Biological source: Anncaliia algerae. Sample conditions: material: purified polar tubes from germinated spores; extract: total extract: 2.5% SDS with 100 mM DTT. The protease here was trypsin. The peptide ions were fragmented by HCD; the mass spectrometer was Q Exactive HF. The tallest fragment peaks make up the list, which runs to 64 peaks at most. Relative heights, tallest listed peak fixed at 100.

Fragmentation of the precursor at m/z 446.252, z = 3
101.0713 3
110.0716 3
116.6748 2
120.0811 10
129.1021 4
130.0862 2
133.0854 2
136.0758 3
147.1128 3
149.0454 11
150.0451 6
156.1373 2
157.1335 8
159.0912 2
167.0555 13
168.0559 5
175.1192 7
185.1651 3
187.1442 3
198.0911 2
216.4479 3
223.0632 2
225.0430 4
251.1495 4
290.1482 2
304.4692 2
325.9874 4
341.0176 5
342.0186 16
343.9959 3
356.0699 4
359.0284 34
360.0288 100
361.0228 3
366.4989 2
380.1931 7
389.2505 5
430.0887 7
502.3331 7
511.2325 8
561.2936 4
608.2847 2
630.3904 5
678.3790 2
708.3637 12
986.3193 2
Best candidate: LHEMPVQITIR
Confidence: 90%
Other candidates: none in contention
Modifications: none
Chemical formula: C59H101N17O16S
Cleavages seen: 8 of 10
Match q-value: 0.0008
Species: Anncaliia algerae
Order taken from the database: L1-H2, T9-I10
Peak assignments: {"101.07": "imm(Q)", "110.07": "imm(H)", "175.12": "y1", "251.15": "b2", "380.19": "b3", "389.25": "y3", "502.33": "y4", "511.23": "b4", "608.28": "b5", "630.39": "y5"}